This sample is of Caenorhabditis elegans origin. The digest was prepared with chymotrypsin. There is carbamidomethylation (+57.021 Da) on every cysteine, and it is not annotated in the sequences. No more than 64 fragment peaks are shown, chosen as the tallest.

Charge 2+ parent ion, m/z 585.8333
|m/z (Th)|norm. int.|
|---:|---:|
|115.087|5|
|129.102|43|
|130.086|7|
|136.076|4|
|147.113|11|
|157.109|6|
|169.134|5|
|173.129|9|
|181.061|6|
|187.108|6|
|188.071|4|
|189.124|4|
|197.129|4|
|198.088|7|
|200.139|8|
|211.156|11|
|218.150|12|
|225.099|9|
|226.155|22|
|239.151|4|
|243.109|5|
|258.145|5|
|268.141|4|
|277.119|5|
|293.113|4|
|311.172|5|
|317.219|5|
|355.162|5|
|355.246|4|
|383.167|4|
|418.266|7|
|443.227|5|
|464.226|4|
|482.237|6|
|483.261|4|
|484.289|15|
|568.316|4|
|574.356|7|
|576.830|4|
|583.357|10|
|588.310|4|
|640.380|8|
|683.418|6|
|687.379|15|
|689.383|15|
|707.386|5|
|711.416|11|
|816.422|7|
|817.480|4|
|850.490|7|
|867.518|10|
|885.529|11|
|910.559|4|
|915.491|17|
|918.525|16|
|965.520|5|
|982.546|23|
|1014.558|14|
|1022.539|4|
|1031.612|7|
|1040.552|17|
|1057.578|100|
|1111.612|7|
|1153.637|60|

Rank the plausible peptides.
{"RVVEVGARDGL": "99%"}

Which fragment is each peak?
y2	189.124
b2-NH3	239.151
b3	355.246
y4-NH3	443.227
b9-NH3++	483.261
b4	484.289
precursor-H2O++	576.830
b5	583.357
y6	588.310
b6	640.380
a7	683.418
y7	687.379
b7	711.416
y8	816.422
b8-NH3	850.490
b8	867.518
y9	915.491
b9-NH3	965.520
b9	982.546
y10	1014.558
b10-NH3	1022.539

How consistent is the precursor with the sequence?
The deviation from the calculated m/z of 585.8331 is +0.3 ppm.